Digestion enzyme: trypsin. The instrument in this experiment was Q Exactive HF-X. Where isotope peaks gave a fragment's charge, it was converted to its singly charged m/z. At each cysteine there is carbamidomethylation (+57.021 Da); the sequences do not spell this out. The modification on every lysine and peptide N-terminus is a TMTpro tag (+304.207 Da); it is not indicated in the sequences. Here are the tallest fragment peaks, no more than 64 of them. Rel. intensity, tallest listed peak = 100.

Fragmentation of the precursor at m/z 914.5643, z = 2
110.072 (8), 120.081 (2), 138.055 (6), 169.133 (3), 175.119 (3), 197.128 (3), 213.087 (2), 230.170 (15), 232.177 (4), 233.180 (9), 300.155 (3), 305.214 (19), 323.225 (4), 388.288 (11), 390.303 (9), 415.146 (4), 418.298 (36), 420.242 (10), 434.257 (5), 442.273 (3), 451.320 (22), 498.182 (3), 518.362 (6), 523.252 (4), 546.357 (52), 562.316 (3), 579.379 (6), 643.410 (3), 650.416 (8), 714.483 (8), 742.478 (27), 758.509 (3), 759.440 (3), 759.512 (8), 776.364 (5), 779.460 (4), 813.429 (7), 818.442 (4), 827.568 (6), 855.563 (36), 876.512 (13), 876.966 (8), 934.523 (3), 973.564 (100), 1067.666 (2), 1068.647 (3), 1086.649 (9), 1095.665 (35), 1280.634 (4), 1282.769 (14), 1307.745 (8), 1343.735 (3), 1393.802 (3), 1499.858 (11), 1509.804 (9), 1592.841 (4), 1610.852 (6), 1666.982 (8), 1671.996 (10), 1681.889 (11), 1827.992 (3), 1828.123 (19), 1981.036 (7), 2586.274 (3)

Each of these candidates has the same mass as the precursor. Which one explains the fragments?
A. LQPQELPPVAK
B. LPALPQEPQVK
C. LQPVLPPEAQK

Choice C (LQPVLPPEAQK).

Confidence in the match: very strong, 99%
Marked peaks: 451.320 is y1, 579.379 is y2, 650.416 is y3, 779.460 is y4, 876.512 is y5, 973.564 is y6, 1086.649 is y7, 1282.769 is y9, 418.298 is b1, 546.357 is b2, 643.410 is b3, 742.478 is b4, 855.563 is b5, 1068.647 is y7-18, 1393.802 is y10-17, 390.303 is a1, 518.362 is a2, 714.483 is a4, 827.568 is a5, 1828.123 is p, 169.133 is internal PV-28, 197.128 is internal PV, 523.252 is internal PPEAQ, 305.214 is whole tag